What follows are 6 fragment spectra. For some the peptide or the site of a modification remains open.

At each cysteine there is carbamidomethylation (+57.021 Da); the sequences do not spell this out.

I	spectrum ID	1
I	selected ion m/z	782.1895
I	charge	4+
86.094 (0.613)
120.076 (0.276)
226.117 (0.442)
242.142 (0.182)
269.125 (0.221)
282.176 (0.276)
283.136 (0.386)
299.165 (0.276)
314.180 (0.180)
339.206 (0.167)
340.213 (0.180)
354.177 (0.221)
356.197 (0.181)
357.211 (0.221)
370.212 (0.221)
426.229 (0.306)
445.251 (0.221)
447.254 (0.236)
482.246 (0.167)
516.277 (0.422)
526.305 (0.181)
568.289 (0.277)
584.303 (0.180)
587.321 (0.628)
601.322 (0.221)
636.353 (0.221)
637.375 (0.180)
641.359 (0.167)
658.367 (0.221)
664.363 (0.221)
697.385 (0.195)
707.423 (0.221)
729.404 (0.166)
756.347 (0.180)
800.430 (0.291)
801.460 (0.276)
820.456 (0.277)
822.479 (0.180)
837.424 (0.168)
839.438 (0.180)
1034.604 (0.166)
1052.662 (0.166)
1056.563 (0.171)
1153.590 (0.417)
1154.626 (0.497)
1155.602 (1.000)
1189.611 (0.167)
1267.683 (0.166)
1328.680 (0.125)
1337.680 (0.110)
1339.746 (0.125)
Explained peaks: -
ID: unassigned

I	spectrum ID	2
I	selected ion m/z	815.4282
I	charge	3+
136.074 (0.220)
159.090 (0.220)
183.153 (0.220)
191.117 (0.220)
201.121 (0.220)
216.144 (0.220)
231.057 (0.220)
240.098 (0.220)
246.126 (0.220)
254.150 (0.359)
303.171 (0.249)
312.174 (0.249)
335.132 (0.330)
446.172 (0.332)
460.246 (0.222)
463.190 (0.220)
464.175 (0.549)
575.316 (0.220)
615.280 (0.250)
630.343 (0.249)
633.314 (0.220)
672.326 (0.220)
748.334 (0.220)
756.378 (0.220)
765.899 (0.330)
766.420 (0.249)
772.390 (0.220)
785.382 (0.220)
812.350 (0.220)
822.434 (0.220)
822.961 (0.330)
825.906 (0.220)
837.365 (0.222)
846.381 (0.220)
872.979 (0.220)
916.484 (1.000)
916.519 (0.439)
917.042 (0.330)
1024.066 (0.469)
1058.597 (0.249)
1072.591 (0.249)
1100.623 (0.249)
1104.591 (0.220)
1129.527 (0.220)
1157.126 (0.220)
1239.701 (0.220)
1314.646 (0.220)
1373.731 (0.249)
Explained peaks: -
ID: no confident match

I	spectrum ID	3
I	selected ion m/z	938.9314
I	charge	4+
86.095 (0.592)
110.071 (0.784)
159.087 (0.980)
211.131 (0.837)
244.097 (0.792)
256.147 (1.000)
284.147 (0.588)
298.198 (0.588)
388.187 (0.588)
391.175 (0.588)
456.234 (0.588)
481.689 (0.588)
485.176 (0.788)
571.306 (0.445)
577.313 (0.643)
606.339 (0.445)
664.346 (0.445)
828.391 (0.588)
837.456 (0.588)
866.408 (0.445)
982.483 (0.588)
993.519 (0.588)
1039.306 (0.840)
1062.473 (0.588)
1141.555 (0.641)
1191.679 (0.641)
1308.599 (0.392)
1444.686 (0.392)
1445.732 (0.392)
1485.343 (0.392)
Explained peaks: -
ID: no confident match

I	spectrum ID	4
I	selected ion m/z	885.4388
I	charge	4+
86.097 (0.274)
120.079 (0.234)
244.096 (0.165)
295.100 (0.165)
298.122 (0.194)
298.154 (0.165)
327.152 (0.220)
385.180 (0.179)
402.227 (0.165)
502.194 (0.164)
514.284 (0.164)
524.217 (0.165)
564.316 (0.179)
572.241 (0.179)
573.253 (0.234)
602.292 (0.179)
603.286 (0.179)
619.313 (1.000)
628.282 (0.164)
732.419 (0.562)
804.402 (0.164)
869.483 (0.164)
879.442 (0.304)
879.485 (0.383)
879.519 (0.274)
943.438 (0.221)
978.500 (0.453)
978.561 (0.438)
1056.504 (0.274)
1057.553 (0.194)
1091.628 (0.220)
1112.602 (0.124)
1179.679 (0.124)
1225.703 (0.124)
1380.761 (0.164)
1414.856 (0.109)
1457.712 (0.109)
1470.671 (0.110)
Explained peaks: -
ID: no peptide assigned

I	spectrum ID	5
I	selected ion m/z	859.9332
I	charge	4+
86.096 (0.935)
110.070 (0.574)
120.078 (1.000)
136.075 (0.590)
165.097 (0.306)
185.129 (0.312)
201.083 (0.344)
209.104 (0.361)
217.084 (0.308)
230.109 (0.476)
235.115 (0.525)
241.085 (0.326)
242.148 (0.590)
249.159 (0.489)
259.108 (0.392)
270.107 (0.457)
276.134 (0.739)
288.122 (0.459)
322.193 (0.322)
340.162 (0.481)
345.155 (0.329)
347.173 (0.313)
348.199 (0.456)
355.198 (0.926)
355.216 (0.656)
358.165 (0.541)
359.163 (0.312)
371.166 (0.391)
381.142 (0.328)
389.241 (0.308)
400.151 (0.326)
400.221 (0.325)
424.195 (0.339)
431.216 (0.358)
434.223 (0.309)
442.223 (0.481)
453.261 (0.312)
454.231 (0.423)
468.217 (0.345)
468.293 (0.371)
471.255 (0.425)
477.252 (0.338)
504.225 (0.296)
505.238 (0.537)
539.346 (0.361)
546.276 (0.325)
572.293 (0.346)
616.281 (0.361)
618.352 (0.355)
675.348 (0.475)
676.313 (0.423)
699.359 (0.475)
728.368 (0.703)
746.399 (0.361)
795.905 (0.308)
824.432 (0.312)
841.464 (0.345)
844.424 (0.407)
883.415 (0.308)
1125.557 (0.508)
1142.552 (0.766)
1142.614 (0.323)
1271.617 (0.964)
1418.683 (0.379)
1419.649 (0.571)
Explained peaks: -
ID: none found

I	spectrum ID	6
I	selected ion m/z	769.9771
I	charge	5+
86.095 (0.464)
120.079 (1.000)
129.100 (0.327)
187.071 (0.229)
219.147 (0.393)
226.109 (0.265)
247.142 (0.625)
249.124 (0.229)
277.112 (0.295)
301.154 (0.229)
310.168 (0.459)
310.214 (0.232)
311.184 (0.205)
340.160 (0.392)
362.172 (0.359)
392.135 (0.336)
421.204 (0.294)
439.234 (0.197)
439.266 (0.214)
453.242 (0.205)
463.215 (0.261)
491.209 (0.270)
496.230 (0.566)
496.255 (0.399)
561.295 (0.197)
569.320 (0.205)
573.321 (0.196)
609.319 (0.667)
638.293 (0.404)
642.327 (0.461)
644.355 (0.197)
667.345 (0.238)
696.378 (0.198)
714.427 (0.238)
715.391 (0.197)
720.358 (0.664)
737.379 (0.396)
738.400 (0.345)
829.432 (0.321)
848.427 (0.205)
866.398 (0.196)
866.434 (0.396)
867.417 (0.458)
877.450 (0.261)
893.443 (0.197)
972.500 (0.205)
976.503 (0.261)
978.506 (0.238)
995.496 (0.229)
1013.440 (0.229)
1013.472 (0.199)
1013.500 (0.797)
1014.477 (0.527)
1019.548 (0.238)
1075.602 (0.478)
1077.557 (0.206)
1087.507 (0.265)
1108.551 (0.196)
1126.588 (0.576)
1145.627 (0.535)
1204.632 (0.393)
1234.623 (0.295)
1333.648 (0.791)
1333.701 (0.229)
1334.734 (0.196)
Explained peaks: 696.378 y6+, 1013.472 y17++, 1077.557 b17++, 1333.648 b21++, 978.506 y9-NH3+, 86.095 L/I immonium, 120.079 F immonium
ID: SSYLIEHQRIHTRAQWFYEYGNALEGSTFVSR
Conf.: tentative

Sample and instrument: Biological source: Homo sapiens. Shotgun proteome profiling of a human induced pluripotent stem cell line using a long monolithic silica C18 column without prefractionation. Replicate injections were measured to build a protein database; no experimental comparison is designed. For digestion, trypsin was used. These spectra were measured on TripleTOF 5600.